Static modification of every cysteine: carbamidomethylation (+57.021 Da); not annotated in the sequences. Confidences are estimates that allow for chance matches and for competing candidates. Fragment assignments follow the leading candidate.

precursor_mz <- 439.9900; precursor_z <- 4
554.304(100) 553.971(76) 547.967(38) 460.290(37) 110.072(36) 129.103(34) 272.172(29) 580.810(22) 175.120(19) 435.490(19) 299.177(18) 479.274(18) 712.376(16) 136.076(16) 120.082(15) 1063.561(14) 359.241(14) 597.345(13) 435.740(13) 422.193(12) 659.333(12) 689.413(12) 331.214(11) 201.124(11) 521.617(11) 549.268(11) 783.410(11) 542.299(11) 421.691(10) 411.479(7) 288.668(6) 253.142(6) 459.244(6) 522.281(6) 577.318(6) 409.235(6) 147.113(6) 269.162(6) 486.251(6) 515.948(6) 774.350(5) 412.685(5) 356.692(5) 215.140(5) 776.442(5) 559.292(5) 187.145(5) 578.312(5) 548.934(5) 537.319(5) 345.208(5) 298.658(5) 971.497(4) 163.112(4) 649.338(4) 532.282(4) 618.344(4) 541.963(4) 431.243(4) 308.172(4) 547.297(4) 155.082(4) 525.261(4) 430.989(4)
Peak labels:
mz,ion
110.072,immonium H
155.082,internal PG
175.120,y1
201.124,internal LS
288.668,b6++
299.177,y5++
356.692,y6++
359.241,y3
435.490,precursor-H2O++++
435.740,precursor-NH3++++
460.290,y4
479.274,internal PARPG
486.251,y9++
521.617,y15+++
553.971,y16+++
554.304,y16+++ isotope
580.810,b12++
597.345,y5
649.338,b13++
712.376,y6
783.410,y7
971.497,y9
Potential peptides:
* PPARPGPLSTAN(deam)HTALR 0.85
Modified residues: deamidation on N12; Precursor error: -4.0 ppm; Matched intensity: 56%; Bond coverage: 10 of 16; Taxon: Homo sapiens

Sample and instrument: Taxonomy: Homo sapiens. Enzymatic digestion was performed using trypsin. The peptide ions were fragmented by HCD.